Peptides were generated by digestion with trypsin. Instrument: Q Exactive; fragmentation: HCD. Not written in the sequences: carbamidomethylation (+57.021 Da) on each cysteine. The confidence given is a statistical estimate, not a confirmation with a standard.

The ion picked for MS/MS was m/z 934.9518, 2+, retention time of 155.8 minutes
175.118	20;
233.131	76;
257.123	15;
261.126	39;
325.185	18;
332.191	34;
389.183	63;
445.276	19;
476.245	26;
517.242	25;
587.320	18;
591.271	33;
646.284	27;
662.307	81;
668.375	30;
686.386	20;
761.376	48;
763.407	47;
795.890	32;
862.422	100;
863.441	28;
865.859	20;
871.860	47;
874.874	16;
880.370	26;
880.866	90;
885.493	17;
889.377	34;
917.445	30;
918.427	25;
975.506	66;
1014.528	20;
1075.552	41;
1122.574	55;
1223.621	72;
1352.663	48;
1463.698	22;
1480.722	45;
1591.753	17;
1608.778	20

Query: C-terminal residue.
Residue: lysine (K).

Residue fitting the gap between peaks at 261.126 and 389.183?
The gap comes to 128.057. The residue that fits is glutamine (Q), residue mass 128.059.

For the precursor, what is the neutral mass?
1867.889 Da, where the mass equals 2 times (m/z − 1.00728).

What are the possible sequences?
M[Oxidation]IQQETFLTVADNSGAK - very high

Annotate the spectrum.
862.422 = y9; 662.307 = y7; 233.131 = a2; 1223.621 = y12; 975.506 = y10; 389.183 = b3; 1122.574 = y11; 1352.663 = y13; 761.376 = y8; 1480.722 = y14; 261.126 = b2; 591.271 = y6; 795.890 = y15-H2O 2+; 646.284 = b5; 476.245 = y5; 517.242 = b4; 1463.698 = y14-NH3; 1608.778 = y15; 325.185 = b3-CH4SO; 1591.753 = y15-NH3; 257.123 = internal QQ

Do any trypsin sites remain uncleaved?
Zero.

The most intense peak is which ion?
m/z 862.422, ion y9, the last 9 residues (TVADNSGAK), charge 1+.